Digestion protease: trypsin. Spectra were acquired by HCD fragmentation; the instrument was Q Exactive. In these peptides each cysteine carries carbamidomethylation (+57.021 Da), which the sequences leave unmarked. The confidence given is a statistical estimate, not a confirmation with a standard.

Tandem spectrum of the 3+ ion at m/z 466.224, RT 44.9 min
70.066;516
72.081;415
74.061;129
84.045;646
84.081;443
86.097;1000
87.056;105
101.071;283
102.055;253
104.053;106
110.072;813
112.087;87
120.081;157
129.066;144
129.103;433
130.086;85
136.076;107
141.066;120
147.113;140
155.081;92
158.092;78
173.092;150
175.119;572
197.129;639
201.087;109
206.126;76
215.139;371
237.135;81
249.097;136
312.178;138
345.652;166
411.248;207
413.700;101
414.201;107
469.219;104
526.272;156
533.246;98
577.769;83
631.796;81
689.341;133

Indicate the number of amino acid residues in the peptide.
The peptide is 11 residues long.

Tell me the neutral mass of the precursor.
1395.650 Da [(m/z − 1.00728) × 3].

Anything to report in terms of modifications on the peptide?
No modification to report.

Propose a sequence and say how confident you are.
  ELAEQHYDVHR, probability 99%

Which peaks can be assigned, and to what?
Imm-V (72.08); Imm-E-H2O (84.05); Imm-L/I (86.10); Imm-Q (101.07); a1 (102.06); Imm-H (110.07); Imm-R-NH3 (112.09); Imm-Y (136.08); y1-NH3 (158.09); int AE-CO (173.09); y1 (175.12); int AE (201.09); y3++ (206.13); a2 (215.14); int VH (237.14); y2 (312.18); y3 (411.25); y6++ (413.70); y6++ 13C (414.20); y7-NH3++ (469.22); y4 (526.27); y8-H2O++ (533.25); y9++ (577.77); y5 (689.34)

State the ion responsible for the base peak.
The peak at m/z 86.097 is Imm-L/I: the immonium ion of leucine or isoleucine.

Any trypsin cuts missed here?
There are none.

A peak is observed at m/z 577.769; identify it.
mz=577.769; ion=y9++; description=the last 9 residues (AEQHYDVHR), charge 2+

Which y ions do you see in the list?
y1, y2, y3, y4, y5, y6 and y9.